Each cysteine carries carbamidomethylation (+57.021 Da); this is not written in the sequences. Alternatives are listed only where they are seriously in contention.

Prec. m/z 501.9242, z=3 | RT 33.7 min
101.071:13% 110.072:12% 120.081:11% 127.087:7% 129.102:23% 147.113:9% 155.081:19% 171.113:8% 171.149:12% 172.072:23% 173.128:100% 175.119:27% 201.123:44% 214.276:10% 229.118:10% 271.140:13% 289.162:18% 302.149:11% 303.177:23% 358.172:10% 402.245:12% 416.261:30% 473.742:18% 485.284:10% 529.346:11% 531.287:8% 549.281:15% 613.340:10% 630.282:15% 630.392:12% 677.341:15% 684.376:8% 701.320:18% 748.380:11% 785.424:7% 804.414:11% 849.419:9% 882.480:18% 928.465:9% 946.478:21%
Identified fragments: 101.071 = Imm-Q, 172.072 = internal GN, 173.128 = a2+, 175.119 = y1+, 201.123 = b2+, 271.140 = internal VGN, 303.177 = y2+, 358.172 = internal GNVS, 402.245 = y3+, 473.742 = y8++, 485.284 = y4-CH4SO+, 549.281 = y4+, 613.340 = y5-CH4SO+, 677.341 = y5+, 684.376 = y6-CH4SO+, 748.380 = y6+, 785.424 = y7-CH4SO+, 849.419 = y7+, 882.480 = y8-CH4SO+, 928.465 = y8-H2O+, 946.478 = y8+
Rank 1: TVGNVSPTAQM[Oxidation]VQR (confidence 0.99)
Molecular formula: C61H106N20O22S; Precursor mass error: -0.2 ppm; Matched intensity: 62%; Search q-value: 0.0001; Protein's organism: Mus musculus

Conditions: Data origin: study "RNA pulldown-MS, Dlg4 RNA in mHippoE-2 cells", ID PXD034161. Organism(s): Mus musculus. Conditions of this sample: strain: mHippoE-2; material: hippocampal cell line lysate; extract: RNA pulldown, streptavidin-agarose, biotin elution. The proteins had been digested by trypsin. The experiment used Q Exactive HF as its mass spectrometer.